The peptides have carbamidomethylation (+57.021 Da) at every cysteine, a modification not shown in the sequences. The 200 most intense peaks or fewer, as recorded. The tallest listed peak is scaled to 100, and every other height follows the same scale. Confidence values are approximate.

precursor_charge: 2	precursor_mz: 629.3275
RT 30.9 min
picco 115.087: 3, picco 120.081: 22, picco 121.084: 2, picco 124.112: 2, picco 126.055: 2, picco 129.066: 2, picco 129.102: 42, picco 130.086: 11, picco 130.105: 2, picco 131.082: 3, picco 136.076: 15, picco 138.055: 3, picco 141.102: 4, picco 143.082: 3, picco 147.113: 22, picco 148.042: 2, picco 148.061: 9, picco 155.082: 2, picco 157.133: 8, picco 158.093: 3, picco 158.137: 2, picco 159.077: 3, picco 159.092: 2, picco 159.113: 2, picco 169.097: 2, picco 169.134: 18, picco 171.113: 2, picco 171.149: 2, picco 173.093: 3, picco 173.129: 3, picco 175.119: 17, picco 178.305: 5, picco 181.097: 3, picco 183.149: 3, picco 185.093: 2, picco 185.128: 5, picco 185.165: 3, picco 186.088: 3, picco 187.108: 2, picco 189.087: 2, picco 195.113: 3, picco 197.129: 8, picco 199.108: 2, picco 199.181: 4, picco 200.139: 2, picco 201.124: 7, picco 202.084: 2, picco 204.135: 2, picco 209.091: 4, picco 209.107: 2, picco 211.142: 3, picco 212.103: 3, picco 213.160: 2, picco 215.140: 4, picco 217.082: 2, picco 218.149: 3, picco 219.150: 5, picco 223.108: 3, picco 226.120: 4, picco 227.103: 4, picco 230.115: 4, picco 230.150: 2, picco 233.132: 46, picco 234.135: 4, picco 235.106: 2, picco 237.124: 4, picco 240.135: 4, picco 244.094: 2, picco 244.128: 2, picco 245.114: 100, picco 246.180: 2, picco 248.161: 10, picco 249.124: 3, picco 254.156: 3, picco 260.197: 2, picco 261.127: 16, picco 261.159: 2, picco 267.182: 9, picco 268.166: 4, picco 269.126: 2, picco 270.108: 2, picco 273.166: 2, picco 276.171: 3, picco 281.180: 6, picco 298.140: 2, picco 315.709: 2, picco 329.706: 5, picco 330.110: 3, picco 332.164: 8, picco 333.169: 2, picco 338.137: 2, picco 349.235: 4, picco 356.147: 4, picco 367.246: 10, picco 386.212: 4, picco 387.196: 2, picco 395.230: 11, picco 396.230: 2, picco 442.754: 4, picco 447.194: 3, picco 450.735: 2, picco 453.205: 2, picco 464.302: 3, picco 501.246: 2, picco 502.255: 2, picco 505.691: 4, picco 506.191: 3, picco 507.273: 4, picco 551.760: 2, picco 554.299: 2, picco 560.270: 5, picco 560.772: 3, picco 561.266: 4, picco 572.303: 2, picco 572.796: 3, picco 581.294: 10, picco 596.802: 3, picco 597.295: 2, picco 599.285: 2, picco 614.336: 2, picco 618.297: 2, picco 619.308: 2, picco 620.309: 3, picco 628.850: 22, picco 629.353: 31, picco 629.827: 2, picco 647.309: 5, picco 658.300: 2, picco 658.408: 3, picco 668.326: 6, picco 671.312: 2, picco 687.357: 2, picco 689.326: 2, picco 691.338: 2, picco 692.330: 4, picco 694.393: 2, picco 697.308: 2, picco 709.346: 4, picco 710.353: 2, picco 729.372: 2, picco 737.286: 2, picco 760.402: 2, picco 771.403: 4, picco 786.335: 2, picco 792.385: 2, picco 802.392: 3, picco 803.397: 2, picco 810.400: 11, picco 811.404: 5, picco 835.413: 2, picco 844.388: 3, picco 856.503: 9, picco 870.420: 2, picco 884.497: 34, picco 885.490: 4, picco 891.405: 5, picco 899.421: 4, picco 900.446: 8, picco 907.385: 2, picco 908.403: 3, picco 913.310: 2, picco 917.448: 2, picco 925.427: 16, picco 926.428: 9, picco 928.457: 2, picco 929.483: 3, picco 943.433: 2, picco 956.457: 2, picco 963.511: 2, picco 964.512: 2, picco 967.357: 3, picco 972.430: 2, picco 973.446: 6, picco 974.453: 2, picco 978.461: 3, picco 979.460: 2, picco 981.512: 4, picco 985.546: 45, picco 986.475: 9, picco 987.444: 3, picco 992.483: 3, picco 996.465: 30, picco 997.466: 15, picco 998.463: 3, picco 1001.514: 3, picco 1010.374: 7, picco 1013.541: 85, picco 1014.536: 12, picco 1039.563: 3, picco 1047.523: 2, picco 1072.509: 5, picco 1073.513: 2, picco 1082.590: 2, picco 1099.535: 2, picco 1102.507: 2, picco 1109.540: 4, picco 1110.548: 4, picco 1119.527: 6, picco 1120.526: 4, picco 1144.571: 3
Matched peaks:
mz,ion
148.061,y1
245.114,y2
697.308,y6
891.405,y8
1047.523,y9
1144.571,y10
572.796,y10²⁺
211.142,b2
367.246,b3
464.302,b4
281.180,b5²⁺
658.408,b6
329.706,b6²⁺
884.497,b8
442.754,b8²⁺
1013.541,b9
507.273,b9²⁺
227.103,y2-H2O
356.147,y3-H2O
349.235,b3-H2O
183.149,a2
856.503,a8
985.546,a9
647.309,internal PPPPEE
1014.536,b9+i
Assignment: LPRPPPPEEPE
Conf.: 0.99
Share of listed intensity explained: 30%
Bond coverage: 9 of 10
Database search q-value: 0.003
Residues whose order the peaks leave open: P7-E8

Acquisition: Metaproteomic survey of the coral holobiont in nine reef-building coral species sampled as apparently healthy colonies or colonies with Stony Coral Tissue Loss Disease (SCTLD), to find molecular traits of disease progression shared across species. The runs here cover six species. Conditions of this sample: organism: Meandrina meandrites; material: coral nubbin (tissue with skeleton). The peptides result from digestion with trypsin. Recorded on Orbitrap Fusion Lumos.